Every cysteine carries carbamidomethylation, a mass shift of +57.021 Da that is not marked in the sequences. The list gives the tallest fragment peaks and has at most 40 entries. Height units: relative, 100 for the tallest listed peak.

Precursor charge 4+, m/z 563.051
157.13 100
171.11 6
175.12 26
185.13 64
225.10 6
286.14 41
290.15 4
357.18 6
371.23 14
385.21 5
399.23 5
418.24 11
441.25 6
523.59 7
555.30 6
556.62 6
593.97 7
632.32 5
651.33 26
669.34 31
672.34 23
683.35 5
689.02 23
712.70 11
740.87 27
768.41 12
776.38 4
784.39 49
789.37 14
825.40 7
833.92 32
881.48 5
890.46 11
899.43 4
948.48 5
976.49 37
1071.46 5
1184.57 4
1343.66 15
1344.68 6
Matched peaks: y1 +R (175.12); y2 +D (290.15); y3 +K (418.24); y4 +H (555.30); y5 +N (669.34); y6 +V (768.41); y7^2+ +L (441.25); y11 (1343.66); y11^2+ (672.34); y12^2+ +H (740.87); y13^2+ +S (784.39); y14^2+ +V (833.92); y15^2+ +I (890.46); y15^3+ (593.97); y16^3+ +D (632.32); y17^2+ +G (976.49); y17^3+ (651.33); y18^3+ +L (689.02); y19^3+ +A (712.70); b2 +IA (185.13); y14-NH3^2+ (825.40); a2 (157.13); internal-LG (171.11); internal-SH (225.10); internal-LGD (286.14); internal-ALGD (357.18); internal-LGDI (399.23)
First choice: IALGDIVSHGFEELVNHKDR [confident]
Elemental formula: C99H157N29O31
Bond coverage: 16 of 19
Stretches of unproven order: G10-E13

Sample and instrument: Source organism: Burkholderia sp. H5.7(2011). Experimental condition: strain: SRS-46; genome: SAMN08567954; material: cells; treatment: untreated (no uranium); dose: 0 µM uranium; time: 1 day; medium: 4 M medium with 0.04% yeast extract. Enzyme used for proteolysis: trypsin. Which instrument? Q Exactive.